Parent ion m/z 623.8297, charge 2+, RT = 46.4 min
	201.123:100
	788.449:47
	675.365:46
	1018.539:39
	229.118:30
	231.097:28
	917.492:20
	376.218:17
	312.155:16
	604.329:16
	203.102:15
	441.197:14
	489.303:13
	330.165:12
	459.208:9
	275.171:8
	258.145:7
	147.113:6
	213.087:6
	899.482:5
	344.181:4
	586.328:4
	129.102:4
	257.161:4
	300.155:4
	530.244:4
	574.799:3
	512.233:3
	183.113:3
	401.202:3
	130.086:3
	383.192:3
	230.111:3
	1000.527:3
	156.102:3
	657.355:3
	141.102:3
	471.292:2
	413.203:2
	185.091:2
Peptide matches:
* N[Deamidated]ITEIADLTQK - confident
Mods: deamidation on N1; Monoisotopic mass: 1245.6452 Da; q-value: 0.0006; Source protein: Troponin I, cardiac muscle (TNNI3, P19429); Taxon: Homo sapiens; Observed mass: 1245.645 Da; Residues the ladder does not order: N1-I2
Peak labels: 147.113 (y1); 275.171 (y2); 376.218 (y3); 489.303 (y4); 604.329 (y5); 675.365 (y6); 788.449 (y7); 917.492 (y8); 1018.539 (y9); 229.118 (b2); 330.165 (b3); 459.208 (b4); 129.102 (y1-H2O); 130.086 (y1-NH3); 257.161 (y2-H2O); 258.145 (y2-NH3); 471.292 (y4-H2O); 657.355 (y6-H2O); 899.482 (y8-H2O); 1000.527 (y9-H2O); 312.155 (b3-H2O); 441.197 (b4-H2O); 201.123 (a2); 203.102 (int(TE-CO)); 213.087 (int(TE-H2O)); 230.111 (int(TQ)); 231.097 (int(TE)); 300.155 (int(IAD)); 344.181 (int(ITE)); 401.202 (int(ADLT))

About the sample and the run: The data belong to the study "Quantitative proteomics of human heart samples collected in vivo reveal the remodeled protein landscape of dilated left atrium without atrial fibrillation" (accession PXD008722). Source organism: Homo sapiens. Sample details: material: right atrium biopsy; clinical group: mitral valve regurgitation; fraction: 1. Digestion of the proteins employed trypsin. Spectra from Q Exactive, fragmentation method HCD.